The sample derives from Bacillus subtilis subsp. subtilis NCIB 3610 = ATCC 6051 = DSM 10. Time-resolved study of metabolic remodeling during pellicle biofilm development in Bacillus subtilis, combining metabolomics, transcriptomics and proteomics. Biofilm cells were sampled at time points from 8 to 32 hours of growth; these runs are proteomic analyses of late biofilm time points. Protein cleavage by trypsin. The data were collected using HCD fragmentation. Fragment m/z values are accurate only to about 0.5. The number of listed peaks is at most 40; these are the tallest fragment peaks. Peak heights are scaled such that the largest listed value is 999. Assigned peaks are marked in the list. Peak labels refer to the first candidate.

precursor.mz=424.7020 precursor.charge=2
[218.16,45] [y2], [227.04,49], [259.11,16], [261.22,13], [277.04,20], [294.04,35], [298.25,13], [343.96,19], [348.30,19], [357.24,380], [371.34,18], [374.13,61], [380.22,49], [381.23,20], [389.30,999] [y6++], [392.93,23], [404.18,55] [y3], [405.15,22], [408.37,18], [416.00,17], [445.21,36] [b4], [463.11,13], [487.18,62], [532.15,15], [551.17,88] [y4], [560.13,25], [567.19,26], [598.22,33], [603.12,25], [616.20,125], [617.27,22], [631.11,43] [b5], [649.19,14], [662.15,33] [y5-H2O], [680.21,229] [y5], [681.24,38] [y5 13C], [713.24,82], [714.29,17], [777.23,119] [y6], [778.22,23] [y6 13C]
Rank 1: APEM(+15.99)WAK [0.99]
Modified residues: oxidation on M4
Error: -0.4 ppm
Explained intensity: 58%
From protein: Major intracellular serine protease (isp, P11018)
Taxon: Bacillus subtilis
Measured neutral mass: 847.389 Da
Residues whose order the peaks leave open: A6-K7